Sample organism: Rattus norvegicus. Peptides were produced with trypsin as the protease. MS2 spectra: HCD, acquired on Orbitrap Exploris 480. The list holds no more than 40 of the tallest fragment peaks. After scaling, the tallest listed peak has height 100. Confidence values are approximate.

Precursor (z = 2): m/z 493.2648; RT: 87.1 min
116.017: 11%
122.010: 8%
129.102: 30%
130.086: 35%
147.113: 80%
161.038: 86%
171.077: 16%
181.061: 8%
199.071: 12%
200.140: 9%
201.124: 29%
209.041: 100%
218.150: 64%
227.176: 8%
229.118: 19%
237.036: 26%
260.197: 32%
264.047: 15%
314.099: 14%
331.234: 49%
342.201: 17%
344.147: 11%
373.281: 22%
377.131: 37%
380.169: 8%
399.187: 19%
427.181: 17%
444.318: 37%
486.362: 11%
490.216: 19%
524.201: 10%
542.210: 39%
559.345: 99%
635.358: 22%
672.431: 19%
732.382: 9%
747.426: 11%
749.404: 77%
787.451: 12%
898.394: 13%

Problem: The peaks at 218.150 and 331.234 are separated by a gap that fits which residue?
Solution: Here the gap is 113.084, a match for leucine or isoleucine (L/I) with its residue mass of 113.084.

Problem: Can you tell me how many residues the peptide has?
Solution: A total of 9 residues.

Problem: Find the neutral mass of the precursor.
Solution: Using (m/z − 1.00728) × 2, the mass is 984.515 Da.

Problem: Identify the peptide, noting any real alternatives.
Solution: [-17.0265]-QSDLDILAK [confident, 99%]

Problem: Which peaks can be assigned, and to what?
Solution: 129.102 y1-H2O; 130.086 y1-NH3; 147.113 y1; 171.077 a2; 181.061 b2-H2O; 199.071 b2; 200.140 y2-H2O; 201.124 y2-NH3; 218.150 y2; 227.176 internal IL; 229.118 internal DL; 314.099 b3; 331.234 y3; 342.201 internal LDI; 344.147 internal DLD; 399.187 a4; 427.181 b4; 444.318 y4; 524.201 b5-H2O; 542.210 b5; 559.345 y5; 672.431 y6; 787.451 y7
Apparently also in the isolation window: SC[+45.9877]NC[+45.9877]LLLK, charge 2, m/z 493.22; its peaks: 237.036 b2; 260.197 y2; 373.281 y3; 486.362 y4; 635.358 y5; 749.404 y6